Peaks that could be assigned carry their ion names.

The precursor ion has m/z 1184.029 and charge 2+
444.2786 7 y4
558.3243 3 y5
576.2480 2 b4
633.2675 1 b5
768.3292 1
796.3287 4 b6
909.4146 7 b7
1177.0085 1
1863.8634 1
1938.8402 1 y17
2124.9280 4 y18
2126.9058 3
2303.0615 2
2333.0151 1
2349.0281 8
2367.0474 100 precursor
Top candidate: LEWM[+15.9949]GYISYDGSNNYNPSLK (prob. 0.90)
Mods: oxidation on M4; Chemical formula: C106H151N25O35S; Calculated mass: 2366.0525 Da; Intensity explained: 88%; Backbone bonds with an ion: 8 of 19; Stretches of unproven order: L1-E2, S8-Y15, P17-K20

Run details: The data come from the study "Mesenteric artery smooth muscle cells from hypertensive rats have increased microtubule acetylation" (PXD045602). The biological material was derived from Rattus norvegicus. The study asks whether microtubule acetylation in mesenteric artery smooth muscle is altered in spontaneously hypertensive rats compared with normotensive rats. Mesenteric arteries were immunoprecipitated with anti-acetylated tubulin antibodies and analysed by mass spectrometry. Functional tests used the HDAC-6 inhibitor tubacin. Recorded for this sample: material: mesenteric artery; extract: anti-acetylated tubulin immunoprecipitation, trypsin and Glu-C digest. Enzyme: trypsin. The measurements were made on timsTOF Pro. Fragment peaks have been charge-reduced to 1+ wherever their charge could be determined.